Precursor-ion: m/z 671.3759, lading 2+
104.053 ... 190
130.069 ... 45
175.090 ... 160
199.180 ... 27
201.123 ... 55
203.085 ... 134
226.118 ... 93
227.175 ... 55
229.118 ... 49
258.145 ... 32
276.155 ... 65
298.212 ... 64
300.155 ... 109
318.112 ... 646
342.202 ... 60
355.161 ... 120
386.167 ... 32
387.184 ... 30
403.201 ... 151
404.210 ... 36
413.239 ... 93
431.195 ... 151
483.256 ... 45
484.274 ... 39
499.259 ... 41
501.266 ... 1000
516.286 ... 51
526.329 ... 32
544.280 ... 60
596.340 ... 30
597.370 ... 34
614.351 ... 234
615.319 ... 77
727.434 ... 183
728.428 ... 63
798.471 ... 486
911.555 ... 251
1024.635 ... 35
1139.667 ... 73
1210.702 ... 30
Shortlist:
  MADLLALLPQEK | very strong, 99%
Modified residues: none
Molecular formula: C60H104N14O18S
Calculated monoisotopic mass: 1340.7374 Da
Precursor error: -0.1 ppm
Backbone bonds with an ion: 10 of 11
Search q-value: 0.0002
Protein: Enoyl-[acyl-carrier-protein] reductase [NADH] (fabI_2, A0A9W6LQZ6)
Residues: 275-286
Peaks accounted for:
| m/z | ion |
|---|---|
| 104.053 | immonium M |
| 175.090 | a2 |
| 199.180 | int LL-CO |
| 201.123 | int DL-CO |
| 203.085 | b2 |
| 226.118 | int PQ |
| 227.175 | int LL |
| 229.118 | int DL |
| 258.145 | y2-H2O |
| 276.155 | y2 |
| 298.212 | int LLA |
| 300.155 | int ADL |
| 318.112 | b3 |
| 342.202 | int DLL |
| 355.161 | int PQE |
| 387.184 | y3-NH3 |
| 403.201 | a4 |
| 404.210 | y3 |
| 413.239 | int ADLL |
| 431.195 | b4 |
| 483.256 | y4-H2O |
| 501.266 | y4 |
| 516.286 | a5 |
| 544.280 | b5 |
| 596.340 | y5-H2O |
| 614.351 | y5 |
| 615.319 | b6 |
| 727.434 | y6 |
| 798.471 | y7 |
| 911.555 | y8 |
| 1024.635 | y9 |
| 1139.667 | y10 |
| 1210.702 | y11 |

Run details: The sample was prepared from Methylocystis hydrogenophila. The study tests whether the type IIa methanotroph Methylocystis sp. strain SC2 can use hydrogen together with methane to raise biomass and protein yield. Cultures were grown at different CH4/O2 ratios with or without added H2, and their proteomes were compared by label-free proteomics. The sample: strain: SC2; material: cells. The sample was digested using trypsin. Measurements were performed with Q Exactive as the instrument.